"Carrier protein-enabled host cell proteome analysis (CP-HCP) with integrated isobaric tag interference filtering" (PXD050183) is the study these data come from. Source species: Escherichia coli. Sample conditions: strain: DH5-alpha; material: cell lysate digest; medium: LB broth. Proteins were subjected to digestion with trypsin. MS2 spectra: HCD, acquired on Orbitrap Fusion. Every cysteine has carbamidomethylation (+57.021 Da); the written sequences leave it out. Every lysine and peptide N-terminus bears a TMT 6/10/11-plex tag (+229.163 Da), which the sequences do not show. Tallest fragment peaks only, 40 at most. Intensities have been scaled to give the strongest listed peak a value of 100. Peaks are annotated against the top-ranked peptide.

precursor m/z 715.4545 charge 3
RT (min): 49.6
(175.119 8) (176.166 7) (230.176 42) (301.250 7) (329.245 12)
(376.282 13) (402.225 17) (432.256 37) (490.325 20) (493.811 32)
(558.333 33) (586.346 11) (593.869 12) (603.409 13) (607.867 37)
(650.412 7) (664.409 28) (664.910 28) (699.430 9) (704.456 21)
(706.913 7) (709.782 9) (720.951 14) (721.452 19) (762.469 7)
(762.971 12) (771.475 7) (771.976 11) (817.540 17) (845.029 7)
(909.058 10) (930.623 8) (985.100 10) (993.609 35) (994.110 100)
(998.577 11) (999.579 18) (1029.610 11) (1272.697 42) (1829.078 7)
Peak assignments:
y1+	376.282
y2+	490.325
y3+	603.409
y4+	704.456
y5+	817.540
y6+	930.623
b1+	329.245
b5++	493.811
b6++	558.333
b7++	607.867
b8++	664.409
b9++	720.951
b10++	771.475
b10-H2O++	762.469
b10-NH3++	762.971
a1+	301.250
parent-NH3+++	709.782
b8++ 13C	664.910
b9++ 13C	721.452
b10++ 13C	771.976
Top candidate: VQGKDEVILTLNK, very high, 99%
Modified residues: only the fixed ones; Calculated mass: 2143.3185 Da; Explained intensity: 46%; Cleavages seen: 9 of 12; Protein match: DNA-directed RNA polymerase subunit alpha (rpoA, P0A7Z6); Taxon: Escherichia coli